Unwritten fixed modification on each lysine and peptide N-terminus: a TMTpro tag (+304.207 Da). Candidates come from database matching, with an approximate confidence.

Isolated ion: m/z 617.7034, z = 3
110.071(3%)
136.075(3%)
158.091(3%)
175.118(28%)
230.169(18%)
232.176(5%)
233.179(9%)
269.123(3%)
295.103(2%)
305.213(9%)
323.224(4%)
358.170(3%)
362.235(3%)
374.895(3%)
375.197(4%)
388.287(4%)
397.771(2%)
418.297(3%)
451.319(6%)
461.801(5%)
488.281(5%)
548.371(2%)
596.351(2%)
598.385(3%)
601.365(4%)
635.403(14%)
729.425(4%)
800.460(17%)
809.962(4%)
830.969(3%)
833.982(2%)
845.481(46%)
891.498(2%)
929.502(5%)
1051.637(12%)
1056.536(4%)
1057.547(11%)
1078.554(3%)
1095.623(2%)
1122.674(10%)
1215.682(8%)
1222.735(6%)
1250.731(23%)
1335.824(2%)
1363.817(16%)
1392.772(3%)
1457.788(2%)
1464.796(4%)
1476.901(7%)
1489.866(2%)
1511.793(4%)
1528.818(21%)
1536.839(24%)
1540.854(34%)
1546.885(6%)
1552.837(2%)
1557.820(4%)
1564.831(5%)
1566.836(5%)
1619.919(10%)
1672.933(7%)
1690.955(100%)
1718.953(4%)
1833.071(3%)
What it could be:
- GKQEAQLLAER [confident, 99%]
Mods: only the fixed ones
Formula: C68[13C]14H141N19[15N]4O24
Mass error: +0.7 ppm
Intensity explained: 30%
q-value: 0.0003
Protein match: Nuclear mitotic apparatus protein 1 (Numa1, E9Q7G0)
Residues: 442-452
Species: Mus musculus
Measured neutral mass: 1850.088 Da
What each peak is: [(175.118, "y1"), (375.197, "y3"), (488.281, "y4"), (601.365, "y5"), (729.425, "y6"), (800.460, "y7"), (929.502, "y8"), (1489.866, "y10"), (362.235, "b1"), (397.771, "b2²⁺"), (461.801, "b3²⁺"), (1051.637, "b4"), (1122.674, "b5"), (1250.731, "b6"), (1363.817, "b7"), (1476.901, "b8"), (158.091, "y1-NH3"), (358.170, "y3-NH3"), (1222.735, "a6"), (1335.824, "a7"), (305.213, "cleaved tag")]

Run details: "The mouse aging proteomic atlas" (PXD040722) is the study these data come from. Origin (species): Mus musculus. Sample conditions: strain: C57BL/6J; genotype: wild type; mixed in run: ages 6, 15, 24 and 30 months. Enzyme: trypsin. Source instrument: Orbitrap Fusion Lumos.